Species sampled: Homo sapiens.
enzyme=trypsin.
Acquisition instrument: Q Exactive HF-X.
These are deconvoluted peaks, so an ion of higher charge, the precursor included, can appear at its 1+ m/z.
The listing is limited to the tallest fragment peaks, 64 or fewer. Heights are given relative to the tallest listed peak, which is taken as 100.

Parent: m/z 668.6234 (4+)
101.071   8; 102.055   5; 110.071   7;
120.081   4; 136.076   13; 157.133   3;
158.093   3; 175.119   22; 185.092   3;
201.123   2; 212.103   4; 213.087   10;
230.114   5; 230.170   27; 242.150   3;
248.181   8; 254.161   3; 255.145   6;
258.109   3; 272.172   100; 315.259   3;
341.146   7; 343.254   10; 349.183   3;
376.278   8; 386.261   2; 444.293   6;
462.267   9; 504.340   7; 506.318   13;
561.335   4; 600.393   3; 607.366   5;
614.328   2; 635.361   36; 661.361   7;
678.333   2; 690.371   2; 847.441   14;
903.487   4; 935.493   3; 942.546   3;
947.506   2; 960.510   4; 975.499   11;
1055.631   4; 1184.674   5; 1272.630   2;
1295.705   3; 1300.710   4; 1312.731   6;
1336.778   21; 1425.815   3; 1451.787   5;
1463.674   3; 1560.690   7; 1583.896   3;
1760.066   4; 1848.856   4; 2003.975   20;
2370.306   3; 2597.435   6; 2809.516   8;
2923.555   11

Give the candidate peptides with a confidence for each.
1. [TMT6plex]-LYEPDQLQELK[TMT6plex]IENLDPR (99%)

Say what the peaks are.
y1 (175.119); y2 (272.172); y5 (614.328); y8^2 (607.366); y11 (1583.896); b1 (343.254); b2 (506.318); b3 (635.361); b5 (847.441); b6 (975.499); y1-17 (158.093); y2-18 (254.161); y2-17 (255.145); a1 (315.259); a6 (947.506); internal-PD-28 (185.092); internal-PD (213.087); internal-QE-28 (230.114); internal-QL (242.150); internal-QE (258.109); internal-PDQ (341.146); internal-ELK[TMT6plex] (600.393); Q immonium (101.071); E immonium (102.055); Y immonium (136.076); cleaved tag (230.170)

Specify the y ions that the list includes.
y1, y2, y5, y8 and y11.

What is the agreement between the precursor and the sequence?
Compared with the calculated m/z (668.6231), the error amounts to +0.4 ppm.

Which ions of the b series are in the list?
b1, b2, b3, b5 and b6.

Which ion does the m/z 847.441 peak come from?
The annotation at m/z 847.441 is b5, which stands for the first 5 residues (LYEPD), charge 1+.